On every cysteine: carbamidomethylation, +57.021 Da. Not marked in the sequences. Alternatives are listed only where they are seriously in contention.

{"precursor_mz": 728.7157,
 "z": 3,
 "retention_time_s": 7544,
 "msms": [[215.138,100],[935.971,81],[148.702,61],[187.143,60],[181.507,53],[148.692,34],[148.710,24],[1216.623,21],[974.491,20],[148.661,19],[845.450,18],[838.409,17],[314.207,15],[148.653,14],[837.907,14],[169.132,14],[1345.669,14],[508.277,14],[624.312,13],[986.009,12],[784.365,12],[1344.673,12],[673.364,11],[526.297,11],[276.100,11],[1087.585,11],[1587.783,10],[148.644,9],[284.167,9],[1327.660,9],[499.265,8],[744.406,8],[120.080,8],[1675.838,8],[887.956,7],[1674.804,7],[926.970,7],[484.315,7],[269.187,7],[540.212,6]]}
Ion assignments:
  215.138 b2
  935.971 y16^2+
  187.143 a2
  1216.623 y10
  974.491 y8
  845.450 y7
  838.409 y14^2+ 13C
  314.207 b3
  837.907 y14^2+
  1345.669 y11 13C
  624.312 y16^3+
  1344.673 y11
  673.364 y5
  526.297 y4
  1087.585 y9
  1587.783 y13
  284.167 y2
  1327.660 y11-17
  744.406 y6
  120.080 imm(F)
  1674.804 y14
  926.970 y16-18^2+
Plausible peptides:
1) TLVPVSGWQELETAFLEHK: 99%
Chemical formula: C101H154N24O30
Calculated mass: 2183.1263 Da
Explained intensity: 60%
Backbone bonds with an ion: 13 of 18
Taxon: Homo sapiens
Specificity: one end was not made by the enzyme
Stretches of unproven order: T1-L2, P4-V5, G7-W8, L16-E17, H18-K19

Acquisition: The sample originates from Homo sapiens. Recorded for this sample: strain: HEK293T; material: cells; genotype: overexpression of FLAG-tagged LARS; extract: anti-FLAG affinity purification, in-gel digest of LARS band. The peptides result from digestion with trypsin. Mass spectrometer used: Orbitrap Eclipse.